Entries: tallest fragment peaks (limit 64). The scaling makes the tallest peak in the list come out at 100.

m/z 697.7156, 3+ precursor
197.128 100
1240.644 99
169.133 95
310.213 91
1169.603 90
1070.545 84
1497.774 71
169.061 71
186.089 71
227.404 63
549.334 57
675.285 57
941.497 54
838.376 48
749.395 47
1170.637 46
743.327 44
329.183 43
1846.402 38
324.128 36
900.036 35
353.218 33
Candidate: GQPVLVGTVAVETSDYISKK - 0.90
Chemical formula: C93H155N23O31
Species: Streptococcus pneumoniae
Order not shown by the fragments: G1-Q2, P3-V6, G7-V9, T13-K20
Interpreted peaks:
- y8+, 941.497
- y9+, 1070.545
- y10+, 1169.603
- y11+, 1240.644
- y14+, 1497.774
- y14++, 749.395
- b2+, 186.089
- b2-NH3+, 169.061
- internal PV-CO, 169.133
- internal PV, 197.128
- internal PVL, 310.213
- internal GTVA, 329.183

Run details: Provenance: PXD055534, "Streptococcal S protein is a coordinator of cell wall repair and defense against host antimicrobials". The sample was obtained from Streptococcus pneumoniae D39. Conditions of this sample: strain: D39; material: cell lysate; medium: C+Y medium; time: exponential phase (OD600 0.2); extract: GFP-Trap pull-down. The protein sample was treated with trypsin for digestion. The instrument was Orbitrap Exploris 480.